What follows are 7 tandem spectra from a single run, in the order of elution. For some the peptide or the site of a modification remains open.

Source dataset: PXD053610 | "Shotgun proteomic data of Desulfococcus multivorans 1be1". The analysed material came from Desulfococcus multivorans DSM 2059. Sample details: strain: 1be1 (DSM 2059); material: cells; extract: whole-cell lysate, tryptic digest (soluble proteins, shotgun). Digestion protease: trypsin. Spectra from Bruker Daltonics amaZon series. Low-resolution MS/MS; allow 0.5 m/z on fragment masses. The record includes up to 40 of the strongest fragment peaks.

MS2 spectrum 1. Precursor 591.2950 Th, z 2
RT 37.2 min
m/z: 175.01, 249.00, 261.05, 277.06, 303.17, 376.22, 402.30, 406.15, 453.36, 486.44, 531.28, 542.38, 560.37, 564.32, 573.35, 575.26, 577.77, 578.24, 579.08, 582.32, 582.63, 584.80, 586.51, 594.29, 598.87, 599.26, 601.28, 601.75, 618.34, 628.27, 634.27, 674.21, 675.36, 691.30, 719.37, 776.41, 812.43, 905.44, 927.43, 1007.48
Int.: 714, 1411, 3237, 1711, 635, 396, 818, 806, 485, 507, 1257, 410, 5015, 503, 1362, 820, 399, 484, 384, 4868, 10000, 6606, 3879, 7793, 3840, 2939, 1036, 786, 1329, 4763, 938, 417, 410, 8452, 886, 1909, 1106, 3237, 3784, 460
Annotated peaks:
ion	m/z
y1 +R	175.01
y2 +Q	303.17
y3 +V	402.30
y4 +E	531.28
y5 +S	618.34
y6 +T	719.37
y7 +G	776.41
y8 +E	905.44
y8(2+)	453.36
b2 +IY	277.06
b3 +E	406.15
b5 +GT	564.32
b9	1007.48
y5-NH3	601.28
b6-NH3	634.27
prec-H2O(2+)	582.63
Best match: IYEGTSEVQR [99%]

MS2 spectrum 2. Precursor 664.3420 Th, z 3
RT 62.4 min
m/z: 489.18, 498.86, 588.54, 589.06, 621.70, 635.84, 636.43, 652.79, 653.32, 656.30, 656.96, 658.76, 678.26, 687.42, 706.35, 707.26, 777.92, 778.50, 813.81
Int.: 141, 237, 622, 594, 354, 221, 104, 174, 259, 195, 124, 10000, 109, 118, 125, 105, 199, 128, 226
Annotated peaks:
ion	m/z
y10(2+)	498.86
y16(3+)	588.54
prec-H2O(3+)	658.76
Best match: EVHAC[Carbamidomethyl]C[Carbamidomethyl]THPVLSGPAISR [60%]

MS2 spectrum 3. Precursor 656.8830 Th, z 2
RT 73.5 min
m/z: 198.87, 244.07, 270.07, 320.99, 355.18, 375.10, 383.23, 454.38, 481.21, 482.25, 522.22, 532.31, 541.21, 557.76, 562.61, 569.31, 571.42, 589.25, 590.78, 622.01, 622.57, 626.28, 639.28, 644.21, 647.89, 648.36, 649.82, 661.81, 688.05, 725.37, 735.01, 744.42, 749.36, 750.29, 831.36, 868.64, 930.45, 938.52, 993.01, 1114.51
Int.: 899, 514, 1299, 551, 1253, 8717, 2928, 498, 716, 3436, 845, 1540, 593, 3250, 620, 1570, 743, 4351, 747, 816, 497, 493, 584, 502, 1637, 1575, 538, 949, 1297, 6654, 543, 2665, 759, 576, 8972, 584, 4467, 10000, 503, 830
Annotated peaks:
ion	m/z
y3 +PMK	375.10
y7	744.42
y8 +S	831.36
y9 +V	930.45
y10(2+) +I	522.22
y11 +A	1114.51
y11(2+)	557.76
b3 +VVA	270.07
b4 +I	383.23
b5 +V	482.25
b6 +S	569.31
b10	938.52
a4	355.18
a5	454.38
prec-H2O(2+)	647.89
Best match: VVAIVSPNSAPMK [99%]

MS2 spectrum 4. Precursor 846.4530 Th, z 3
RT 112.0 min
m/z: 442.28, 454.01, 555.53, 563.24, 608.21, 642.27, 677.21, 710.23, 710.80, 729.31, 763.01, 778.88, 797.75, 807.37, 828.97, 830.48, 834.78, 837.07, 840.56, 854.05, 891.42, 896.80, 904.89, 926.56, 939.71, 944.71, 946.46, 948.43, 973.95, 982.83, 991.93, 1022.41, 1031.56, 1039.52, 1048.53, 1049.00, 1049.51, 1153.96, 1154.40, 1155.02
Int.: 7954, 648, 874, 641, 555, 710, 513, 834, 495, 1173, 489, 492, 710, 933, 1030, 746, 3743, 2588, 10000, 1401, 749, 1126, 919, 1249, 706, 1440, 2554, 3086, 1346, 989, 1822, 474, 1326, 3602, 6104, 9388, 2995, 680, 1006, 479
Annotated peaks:
ion	m/z
y4	442.28
y5 +I	555.53
y6 +S	642.27
y7 +S	729.31
y8 +T	830.48
y9 +N	944.71
y10 +S	1031.56
b12(2+)	710.23
b16(2+)	904.89
b17(2+) +S	948.43
b18(2+) +S	991.93
b19(2+) +I	1049.00
b21(2+) +PI	1153.96
y9-H2O	926.56
b19-H2O(2+)	1039.52
prec-H2O(3+)	840.56
Best match: ELDDVC[Carbamidomethyl]KPHVILSSNTSSIPIGR [90%]

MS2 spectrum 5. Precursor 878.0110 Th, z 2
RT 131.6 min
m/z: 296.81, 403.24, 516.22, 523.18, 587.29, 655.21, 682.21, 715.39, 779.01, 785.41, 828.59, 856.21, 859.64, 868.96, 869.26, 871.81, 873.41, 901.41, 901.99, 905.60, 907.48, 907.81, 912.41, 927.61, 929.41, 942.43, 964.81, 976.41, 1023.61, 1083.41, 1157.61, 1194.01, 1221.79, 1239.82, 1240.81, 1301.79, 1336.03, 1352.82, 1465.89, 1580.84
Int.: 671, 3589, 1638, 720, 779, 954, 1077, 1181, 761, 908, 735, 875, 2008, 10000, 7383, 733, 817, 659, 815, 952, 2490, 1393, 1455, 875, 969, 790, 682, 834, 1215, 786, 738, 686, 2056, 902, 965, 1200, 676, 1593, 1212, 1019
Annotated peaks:
ion	m/z
y3 +IDR	403.24
y4 +I	516.22
y5 +A	587.29
y6 +Q	715.39
y7 +L	828.59
y8 +N	942.43
y11 +GGT	1157.61
y13 +SG	1301.79
b8	655.21
b11 +GTN	927.61
b14 +LQA	1239.82
b15 +I	1352.82
b16 +I	1465.89
b17 +D	1580.84
y10-NH3	1083.41
b6-H2O	523.18
b12-NH3	1023.61
b14-H2O	1221.79
a10	785.41
prec-H2O(2+)	868.96
Best match: VGALISGGGTNLQAIIDR [99%]

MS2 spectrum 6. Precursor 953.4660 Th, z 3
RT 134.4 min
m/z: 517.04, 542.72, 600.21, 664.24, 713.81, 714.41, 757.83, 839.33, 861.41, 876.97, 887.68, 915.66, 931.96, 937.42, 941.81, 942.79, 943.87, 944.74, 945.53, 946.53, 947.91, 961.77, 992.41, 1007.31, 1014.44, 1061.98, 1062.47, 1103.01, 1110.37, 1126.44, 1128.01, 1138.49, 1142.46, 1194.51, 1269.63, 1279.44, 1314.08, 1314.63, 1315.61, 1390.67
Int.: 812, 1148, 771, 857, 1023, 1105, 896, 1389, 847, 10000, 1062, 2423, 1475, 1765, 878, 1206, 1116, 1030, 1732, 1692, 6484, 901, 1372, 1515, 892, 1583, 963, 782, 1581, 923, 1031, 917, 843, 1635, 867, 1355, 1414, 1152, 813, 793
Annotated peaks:
ion	m/z
y10	937.42
y11(2+) +F	542.72
y14(2+) +GGE	664.24
y15(2+) +V	713.81
y24(2+)	1194.51
y25(3+) +K	839.33
y26(3+) +I	876.97
b11(2+)	600.21
b12 +A	1269.63
b18(2+)	961.77
b26(2+)	1314.08
prec-H2O(3+)	947.91
Best match: DDIKIDQEAVAAYVGGEFPSNAGAHAGR [90%]

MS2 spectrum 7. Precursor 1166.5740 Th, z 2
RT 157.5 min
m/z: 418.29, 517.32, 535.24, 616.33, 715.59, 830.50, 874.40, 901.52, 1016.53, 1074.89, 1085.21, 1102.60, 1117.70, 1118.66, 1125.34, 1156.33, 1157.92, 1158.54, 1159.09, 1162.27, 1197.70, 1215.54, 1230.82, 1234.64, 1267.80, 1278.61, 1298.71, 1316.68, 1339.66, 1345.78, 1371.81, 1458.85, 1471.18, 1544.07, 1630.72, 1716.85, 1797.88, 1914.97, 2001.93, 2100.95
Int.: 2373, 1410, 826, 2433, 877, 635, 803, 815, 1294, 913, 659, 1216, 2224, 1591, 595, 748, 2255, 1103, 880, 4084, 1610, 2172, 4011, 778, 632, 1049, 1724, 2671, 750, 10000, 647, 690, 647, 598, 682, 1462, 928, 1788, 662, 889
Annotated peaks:
ion	m/z
y4	418.29
y5 +V	517.32
y6 +V	616.33
y7 +V	715.59
y8 +D	830.50
y9 +A	901.52
y10 +D	1016.53
y11 +T	1117.70
y12 +L	1230.82
y13 +D	1345.78
y14 +I	1458.85
y16 +GD	1630.72
b9	874.40
b11 +ID	1102.60
b12 +L	1215.54
b13 +T	1316.68
b17	1716.85
b19 +VV	1914.97
b20 +S	2001.93
b21 +V	2100.95
b12-H2O	1197.70
b13-H2O	1298.71
b18-H2O	1797.88
prec-H2O(2+)	1157.92
prec-NH3(2+)	1158.54
y11 isotope	1118.66
Best match: ELVSDASGDIDLTDADVVVSVGR [99%]